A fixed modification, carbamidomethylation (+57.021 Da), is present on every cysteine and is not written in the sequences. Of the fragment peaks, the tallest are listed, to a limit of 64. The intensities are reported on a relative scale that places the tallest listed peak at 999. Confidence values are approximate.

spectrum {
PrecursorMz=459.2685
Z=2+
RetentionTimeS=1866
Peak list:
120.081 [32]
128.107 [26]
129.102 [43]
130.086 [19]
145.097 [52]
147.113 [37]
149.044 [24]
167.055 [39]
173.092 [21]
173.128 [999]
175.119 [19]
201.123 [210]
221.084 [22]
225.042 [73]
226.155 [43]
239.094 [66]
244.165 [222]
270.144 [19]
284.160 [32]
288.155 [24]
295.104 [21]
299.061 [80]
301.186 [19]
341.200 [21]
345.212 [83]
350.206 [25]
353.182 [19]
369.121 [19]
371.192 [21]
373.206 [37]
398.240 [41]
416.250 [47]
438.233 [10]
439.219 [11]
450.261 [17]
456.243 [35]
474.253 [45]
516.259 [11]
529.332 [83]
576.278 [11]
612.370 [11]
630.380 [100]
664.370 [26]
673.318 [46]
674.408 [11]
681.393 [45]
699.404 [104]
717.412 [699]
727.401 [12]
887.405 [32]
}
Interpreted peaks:
  147.113 y1 +K
  244.165 y2 +P
  345.212 y3 +T
  416.250 y4 +A
  529.332 y5 +L
  630.380 y6 +T
  717.412 y7 +S
  201.123 b2 +SL
  288.155 b3 +S
  129.102 y1-H2O
  130.086 y1-NH3
  226.155 y2-H2O
  398.240 y4-H2O
  612.370 y6-H2O
  699.404 y7-H2O
  350.206 y7-H2O 2+
  270.144 b3-H2O
  371.192 b4-H2O
  173.128 a2
  450.261 precursor-H2O 2+
  145.097 internal-AT-CO
  173.092 internal-AT
  373.206 internal-STLA
Possible sequences: {"SLSTLATPK": "very strong"}
Calculated monoisotopic mass: 916.5229 Da; Error: -0.5 ppm; Protein's organism: Homo sapiens; Order not fixed by the main ion series: S1-L2

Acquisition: Organism of origin: Homo sapiens. The method of fragmentation was HCD.